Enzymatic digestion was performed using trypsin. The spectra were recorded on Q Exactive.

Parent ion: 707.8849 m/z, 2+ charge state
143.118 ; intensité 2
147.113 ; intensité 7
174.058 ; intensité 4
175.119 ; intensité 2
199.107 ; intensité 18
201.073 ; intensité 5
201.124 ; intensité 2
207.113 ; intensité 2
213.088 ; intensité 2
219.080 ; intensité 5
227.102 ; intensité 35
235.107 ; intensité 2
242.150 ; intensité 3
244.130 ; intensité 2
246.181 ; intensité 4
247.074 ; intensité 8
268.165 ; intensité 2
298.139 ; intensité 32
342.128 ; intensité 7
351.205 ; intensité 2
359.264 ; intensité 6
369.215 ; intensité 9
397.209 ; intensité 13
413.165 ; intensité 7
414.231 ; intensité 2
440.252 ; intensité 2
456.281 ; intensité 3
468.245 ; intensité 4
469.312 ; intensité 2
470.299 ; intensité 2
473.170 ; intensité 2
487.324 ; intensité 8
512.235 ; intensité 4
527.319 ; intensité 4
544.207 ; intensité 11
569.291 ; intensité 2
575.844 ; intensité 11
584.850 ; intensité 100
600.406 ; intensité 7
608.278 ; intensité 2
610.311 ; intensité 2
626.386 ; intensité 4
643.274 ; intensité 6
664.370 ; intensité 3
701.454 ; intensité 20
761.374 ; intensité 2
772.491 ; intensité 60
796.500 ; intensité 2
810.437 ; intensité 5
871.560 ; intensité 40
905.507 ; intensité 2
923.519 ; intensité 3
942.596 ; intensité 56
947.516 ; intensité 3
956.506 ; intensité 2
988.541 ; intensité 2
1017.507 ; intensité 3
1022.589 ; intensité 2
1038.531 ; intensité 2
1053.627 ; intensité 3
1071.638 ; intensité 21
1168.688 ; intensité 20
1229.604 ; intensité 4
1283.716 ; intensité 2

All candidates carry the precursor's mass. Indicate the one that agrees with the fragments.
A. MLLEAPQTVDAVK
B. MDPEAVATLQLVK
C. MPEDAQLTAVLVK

Candidate B.

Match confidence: 99%
Fragment matches: 147.113 y_1, 246.181 y_2, 359.264 y_3, 487.324 y_4, 600.406 y_5, 701.454 y_6, 772.491 y_7, 871.560 y_8, 942.596 y_9, 1071.638 y_10, 1168.688 y_11, 584.850 y_11²⁺, 1283.716 y_12, 247.074 b_2, 473.170 b_4, 544.207 b_5, 643.274 b_6, 469.312 y_4-H2O, 470.299 y_4-NH3, 1053.627 y_10-H2O, 527.319 y_10-H2O²⁺, 575.844 y_11-H2O²⁺, 219.080 a_2, 199.107 internal-PE-CO, 213.088 internal-DP, 227.102 internal-PE, 242.150 internal-LQ, 298.139 internal-PEA, 342.128 internal-DPE, 397.209 internal-PEAV, 413.165 internal-DPEA, 414.231 internal-ATLQ, 456.281 internal-TLQL, 468.245 internal-PEAVA, 569.291 internal-PEAVAT